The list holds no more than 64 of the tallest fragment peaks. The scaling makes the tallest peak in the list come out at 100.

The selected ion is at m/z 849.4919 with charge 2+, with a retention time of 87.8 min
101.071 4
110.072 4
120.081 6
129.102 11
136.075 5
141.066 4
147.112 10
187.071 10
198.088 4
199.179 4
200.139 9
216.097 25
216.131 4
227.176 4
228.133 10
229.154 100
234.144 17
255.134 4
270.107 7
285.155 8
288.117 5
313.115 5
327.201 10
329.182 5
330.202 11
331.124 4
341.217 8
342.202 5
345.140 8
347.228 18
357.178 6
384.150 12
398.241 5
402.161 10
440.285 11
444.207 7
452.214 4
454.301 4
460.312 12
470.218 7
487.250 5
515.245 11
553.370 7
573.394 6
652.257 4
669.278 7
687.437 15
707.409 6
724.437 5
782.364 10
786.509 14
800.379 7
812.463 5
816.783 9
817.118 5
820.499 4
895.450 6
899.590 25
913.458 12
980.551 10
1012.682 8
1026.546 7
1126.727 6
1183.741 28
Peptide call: ADTNLGNILVNLILSK
Posterior probability: 99%
Lower-ranked matches: nothing close
PTMs: none; Theoretical neutral mass: 1696.9723 Da; Error: -1.8 ppm; Bonds covered: 14 of 15; Source protein: Nuclear pore complex protein Nup50 (Nup50, Q7K0D8); Organism: Drosophila melanogaster; Order taken from the database: A1-D2
Fragment ions:
y1 147.112
y2 234.144
y3 347.228
y4 460.312
y5 573.394
y6 687.437
y7 786.509
y8 899.590
y9 1012.682
y10 1126.727
y11 1183.741
b2 187.071
b3 288.117
b4 402.161
b5 515.245
y1-H2O 129.102
y2-H2O 216.131
y3-NH3 330.202
b3-H2O 270.107
b4-H2O 384.150
b7-NH3 669.278
b8-NH3 782.364
b9-NH3 895.450
a5 487.250
int(TN-H2O) 198.088
int(IL-CO) 199.179
int(NL-CO) 200.139
int(TN) 216.097
int(IL) 227.176
int(NL) 228.133
int(NLG) 285.155
int(DTN-H2O) 313.115
int(LVN) 327.201
int(TNL) 329.182
int(DTN) 331.124
int(NIL) 341.217
int(LGNI) 398.241
int(NILV) 440.285
int(DTNL) 444.207
int(NLIL) 454.301

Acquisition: The sample was taken from Drosophila melanogaster. Sample conditions: strain: w1118; material: ovary; genotype: wild type (control); time: 3-5 days old; treatment: Nxf3 immunoprecipitation; extract: anti-Nxf3 immunoprecipitate, on-bead trypsin digest. Cleaved with trypsin. Mass spectrometer Q Exactive HF, fragmentation HCD.